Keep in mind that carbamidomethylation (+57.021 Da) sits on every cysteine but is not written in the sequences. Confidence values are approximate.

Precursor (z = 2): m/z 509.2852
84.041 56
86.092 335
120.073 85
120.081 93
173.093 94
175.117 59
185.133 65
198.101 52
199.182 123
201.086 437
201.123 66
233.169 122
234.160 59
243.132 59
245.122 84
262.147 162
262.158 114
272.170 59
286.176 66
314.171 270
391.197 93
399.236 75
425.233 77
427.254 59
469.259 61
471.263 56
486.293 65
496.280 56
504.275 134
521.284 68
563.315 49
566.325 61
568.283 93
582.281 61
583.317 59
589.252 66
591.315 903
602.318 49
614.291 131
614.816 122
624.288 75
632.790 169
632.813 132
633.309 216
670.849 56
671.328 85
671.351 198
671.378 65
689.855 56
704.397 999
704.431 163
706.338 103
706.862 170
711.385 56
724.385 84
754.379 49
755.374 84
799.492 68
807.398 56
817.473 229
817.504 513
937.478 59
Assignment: AEILSLESR [99%]
PTMs: none
Calculated mass: 1016.5502 Da
Precursor mass error: +5.5 ppm
Share of listed intensity explained: 44%
Backbone bonds with an ion: 7 of 8
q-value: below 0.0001
Protein match: RING finger protein 214 (RNF214, Q8ND24)
Position in protein: 351-359
Observed mass: 1016.556 Da
Stretches of unproven order: A1-E2
Fragment matches:
704.397,y6
591.315,y5
201.086,b2
314.171,b3
817.473,y7
262.147,y2
504.275,y4
173.093,a2
391.197,y3
245.122,y2-NH3
201.123,LS internal
286.176,a3
243.132,EI internal
175.117,y1
427.254,b4
496.280,b5-H2O

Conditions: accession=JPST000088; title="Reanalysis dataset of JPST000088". Sample: Homo sapiens. The digest was prepared with trypsin. Acquisition was done on TripleTOF 5600.